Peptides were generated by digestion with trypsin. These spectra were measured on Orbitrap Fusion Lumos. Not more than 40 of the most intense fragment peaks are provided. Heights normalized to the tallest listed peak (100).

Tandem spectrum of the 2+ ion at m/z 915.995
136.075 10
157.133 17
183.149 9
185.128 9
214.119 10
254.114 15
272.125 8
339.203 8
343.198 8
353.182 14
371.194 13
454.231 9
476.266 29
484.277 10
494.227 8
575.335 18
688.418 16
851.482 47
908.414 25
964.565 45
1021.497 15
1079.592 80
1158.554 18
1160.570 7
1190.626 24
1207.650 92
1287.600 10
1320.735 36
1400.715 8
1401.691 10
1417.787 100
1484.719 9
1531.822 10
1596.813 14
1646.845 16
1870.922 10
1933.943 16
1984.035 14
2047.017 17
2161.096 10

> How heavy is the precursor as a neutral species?
First m/z − 1.00728, then × 2: 1829.975 Da.

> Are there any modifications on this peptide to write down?
No, none.

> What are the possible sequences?
AIDNPLQDIYLVGLMR - 0.99

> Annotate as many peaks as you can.
- immonium Y, 136.08
- a2, 157.13
- b2, 185.13
- internal PLQ, 339.20
- internal PLQD, 454.23
- y4, 476.27
- b5-NH3, 494.23
- y5, 575.34
- y6, 688.42
- y7, 851.48
- y8, 964.57
- y9, 1079.59
- y10-NH3, 1190.63
- y10, 1207.65
- y11, 1320.74
- y12, 1417.79
- y13, 1531.82
- y14, 1646.85

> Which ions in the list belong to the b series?
b2.